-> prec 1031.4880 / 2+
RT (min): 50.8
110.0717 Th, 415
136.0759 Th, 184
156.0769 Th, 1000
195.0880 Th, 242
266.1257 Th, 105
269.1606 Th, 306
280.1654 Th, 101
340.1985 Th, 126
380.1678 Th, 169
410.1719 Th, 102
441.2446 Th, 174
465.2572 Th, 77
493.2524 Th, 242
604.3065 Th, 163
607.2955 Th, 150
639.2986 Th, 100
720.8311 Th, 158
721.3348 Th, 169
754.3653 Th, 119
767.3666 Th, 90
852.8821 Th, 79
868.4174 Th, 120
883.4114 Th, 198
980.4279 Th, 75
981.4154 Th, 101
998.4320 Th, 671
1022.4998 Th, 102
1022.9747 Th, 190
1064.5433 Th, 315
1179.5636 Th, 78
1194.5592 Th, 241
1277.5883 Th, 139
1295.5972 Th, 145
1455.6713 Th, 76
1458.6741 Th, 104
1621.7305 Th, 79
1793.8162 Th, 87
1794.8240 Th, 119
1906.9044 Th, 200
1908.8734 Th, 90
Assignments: 156.0769: y1; 269.1606: y2; 340.1985: y3; 441.2446: y4; 604.3065: y5; 767.3666: y6; 868.4174: y7; 1064.5433: y9; 1179.5636: y10; 1455.6713: y12; 195.0880: b2; 266.1257: b3; 380.1678: b4; 493.2524: b5; 607.2955: b6; 754.3653: b7; 883.4114: b8; 998.4320: b9; 1194.5592: b11; 1295.5972: b12; 1458.6741: b13; 1621.7305: b14; 1793.8162: b16; 1906.9044: b17; 980.4279: b9-H2O; 981.4154: b9-NH3; 1277.5883: b12-H2O; 639.2986: b12-H2O 2+; 720.8311: b13-H2O 2+; 852.8821: b15-H2O 2+; 465.2572: a5; 1022.9747: p-NH3 2+; 110.0717: immonium H; 136.0759: immonium Y; 721.3348: b13-H2O 2+ 13C; 1794.8240: b16 13C
Candidates, best first:
- HGANLNFEDPVTYYTALH [high]
Modified residues: none
Intensity explained: 95%
Cleavages seen: 15 of 17
Organism: Homo sapiens
Precursor neutral mass: 2060.961 Da
Order taken from the database: H1-G2, P10-V11

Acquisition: The sample is from Homo sapiens. Fragmentation method: HCD.